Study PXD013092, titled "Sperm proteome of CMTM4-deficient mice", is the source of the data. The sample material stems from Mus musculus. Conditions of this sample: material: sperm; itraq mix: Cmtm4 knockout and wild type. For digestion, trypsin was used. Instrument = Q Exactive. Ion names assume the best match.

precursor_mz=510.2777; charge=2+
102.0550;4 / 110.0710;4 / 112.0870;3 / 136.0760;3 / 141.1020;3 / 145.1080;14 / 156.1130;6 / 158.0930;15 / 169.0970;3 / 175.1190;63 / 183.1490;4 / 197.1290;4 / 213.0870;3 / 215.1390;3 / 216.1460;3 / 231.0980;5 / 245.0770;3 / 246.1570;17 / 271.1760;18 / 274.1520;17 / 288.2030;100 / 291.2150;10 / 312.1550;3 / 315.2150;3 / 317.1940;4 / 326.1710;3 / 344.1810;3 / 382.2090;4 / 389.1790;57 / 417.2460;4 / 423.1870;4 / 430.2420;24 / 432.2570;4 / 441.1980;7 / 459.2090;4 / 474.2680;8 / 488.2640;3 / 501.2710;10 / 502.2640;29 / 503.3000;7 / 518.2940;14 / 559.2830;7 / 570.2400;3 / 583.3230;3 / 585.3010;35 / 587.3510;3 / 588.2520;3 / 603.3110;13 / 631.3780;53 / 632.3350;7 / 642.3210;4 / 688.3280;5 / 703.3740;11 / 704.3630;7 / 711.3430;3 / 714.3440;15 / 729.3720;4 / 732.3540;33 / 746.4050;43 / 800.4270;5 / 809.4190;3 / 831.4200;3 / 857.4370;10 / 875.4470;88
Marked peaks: 102.0550 [E immonium] | 112.0870 [R-NH3 immonium] | 145.1080 [tag ion] | 158.0930 [y1-NH3+] | 175.1190 [y1+] | 197.1290 [internal LT-H2O] | 213.0870 [internal TE-H2O] | 215.1390 [internal LT] | 231.0980 [internal TE] | 246.1570 [a1+] | 271.1760 [y2-NH3+] | 274.1520 [b1+] | 288.2030 [y2+] | 326.1710 [internal LTE-H2O] | 344.1810 [internal LTE] | 389.1790 [b2+] | 417.2460 [y3+] | 459.2090 [internal DLTE] | 474.2680 [a3+] | 501.2710 [parent-H2O++] | 502.2640 [b3+] | 518.2940 [y4+] | 585.3010 [b4-H2O+] | 603.3110 [b4+] | 631.3780 [y5+] | 704.3630 [a5+] | 714.3440 [b5-H2O+] | 729.3720 [y6-NH3+] | 732.3540 [b5+] | 746.4050 [y6+]
Candidates:
- [+144.1021]-EDLTEIR: 0.99
Monoisotopic mass: 1018.5417 Da | Precursor mass error: -0.8 ppm | Bond coverage: 6 of 6 | Source protein: Large ribosomal subunit protein uL10 (Rplp0, P14869) | Position in protein: 93-99 | Organism: Mus musculus | Precursor neutral mass: 1018.541 Da | Residues the ladder does not order: none